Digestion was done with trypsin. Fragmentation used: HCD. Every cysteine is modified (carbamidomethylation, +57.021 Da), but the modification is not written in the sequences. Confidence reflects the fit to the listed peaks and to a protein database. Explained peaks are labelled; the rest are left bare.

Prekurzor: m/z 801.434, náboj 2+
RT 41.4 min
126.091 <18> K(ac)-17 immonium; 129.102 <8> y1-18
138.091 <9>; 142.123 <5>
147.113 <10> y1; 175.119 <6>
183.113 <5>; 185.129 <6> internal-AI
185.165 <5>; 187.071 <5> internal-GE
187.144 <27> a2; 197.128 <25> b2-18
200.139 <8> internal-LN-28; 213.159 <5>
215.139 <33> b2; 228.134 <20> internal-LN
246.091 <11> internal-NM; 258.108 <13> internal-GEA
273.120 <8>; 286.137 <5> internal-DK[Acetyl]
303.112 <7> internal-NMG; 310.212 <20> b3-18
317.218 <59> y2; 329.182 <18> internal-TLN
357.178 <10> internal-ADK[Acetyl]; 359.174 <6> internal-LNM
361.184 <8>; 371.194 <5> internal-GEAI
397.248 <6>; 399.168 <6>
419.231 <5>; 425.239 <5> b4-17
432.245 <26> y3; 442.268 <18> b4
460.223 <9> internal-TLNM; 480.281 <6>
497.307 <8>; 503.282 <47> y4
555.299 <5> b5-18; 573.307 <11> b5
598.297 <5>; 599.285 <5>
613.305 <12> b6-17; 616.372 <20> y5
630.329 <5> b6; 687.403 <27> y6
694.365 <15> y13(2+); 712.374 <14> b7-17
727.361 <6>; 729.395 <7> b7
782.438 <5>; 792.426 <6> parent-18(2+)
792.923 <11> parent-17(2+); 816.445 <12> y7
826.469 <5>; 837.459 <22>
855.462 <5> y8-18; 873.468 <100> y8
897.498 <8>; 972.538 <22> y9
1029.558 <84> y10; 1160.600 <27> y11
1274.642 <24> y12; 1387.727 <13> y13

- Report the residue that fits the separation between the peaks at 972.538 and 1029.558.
  The distance between the peaks is 57.020, which fits the residue mass of glycine (G), 57.021.

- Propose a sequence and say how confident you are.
    ITLNMGVGEAIADK[Acetyl]K, 0.90

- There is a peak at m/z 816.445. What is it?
  mz=816.445; ion=y7; description=the last 7 residues (EAIADKK), charge 1+

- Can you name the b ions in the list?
  b2, b4, b5, b6 and b7.

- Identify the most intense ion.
  The identity of the m/z 873.468 peak is y8: the last 8 residues (GEAIADKK), charge 1+.

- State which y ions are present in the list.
  y1, y2, y3, y4, y5, y6, y7, y8, y9, y10, y11, y12 and y13.